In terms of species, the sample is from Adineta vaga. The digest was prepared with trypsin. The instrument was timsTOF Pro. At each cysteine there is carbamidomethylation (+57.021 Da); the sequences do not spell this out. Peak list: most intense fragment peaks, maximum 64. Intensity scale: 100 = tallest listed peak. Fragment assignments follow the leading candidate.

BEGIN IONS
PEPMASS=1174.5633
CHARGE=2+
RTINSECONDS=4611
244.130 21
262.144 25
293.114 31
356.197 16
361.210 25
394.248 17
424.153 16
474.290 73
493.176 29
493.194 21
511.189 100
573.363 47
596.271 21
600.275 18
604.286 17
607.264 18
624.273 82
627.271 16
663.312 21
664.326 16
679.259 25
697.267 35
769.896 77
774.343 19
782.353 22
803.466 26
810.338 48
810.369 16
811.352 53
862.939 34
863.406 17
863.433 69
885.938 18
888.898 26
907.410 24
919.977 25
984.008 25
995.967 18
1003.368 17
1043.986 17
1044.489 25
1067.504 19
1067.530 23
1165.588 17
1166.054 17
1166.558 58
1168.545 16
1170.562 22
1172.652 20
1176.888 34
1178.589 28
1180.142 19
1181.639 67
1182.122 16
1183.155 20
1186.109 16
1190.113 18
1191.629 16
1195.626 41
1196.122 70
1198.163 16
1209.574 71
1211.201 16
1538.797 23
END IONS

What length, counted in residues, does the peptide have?
19 residues long.

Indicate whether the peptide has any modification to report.
No modifications to list.

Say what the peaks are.
y2 +DK at 262.14, y3 +V at 361.21, y4 +L at 474.29, y5 +V at 573.36, y7 +MV at 803.47, y13 at 1538.80, y13^2 at 769.90, y14^2 +W at 862.94, y16^2 +EI at 984.01, b4 at 511.19, b5 +I at 624.27, b6 +W at 810.34, b7 +P at 907.41, b17^2 at 1043.99, y2-H2O at 244.13, b4-H2O at 493.18, prec-H2O^2 at 1165.59, prec-NH3^2 at 1166.05, int MYE at 424.15, b17^2+i at 1044.49

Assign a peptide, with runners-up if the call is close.
SMYEIWPNHQQMMVVLVDK
Certainty: firm, 99%

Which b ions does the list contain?
b4, b5, b6, b7 and b17.

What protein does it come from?
MIF4G domain-containing protein (XAT740_LOCUS45282, A0A815Z5A5, Adineta ricciae), residues 658 to 676; the same sequence is also encoded elsewhere (other genes: 5).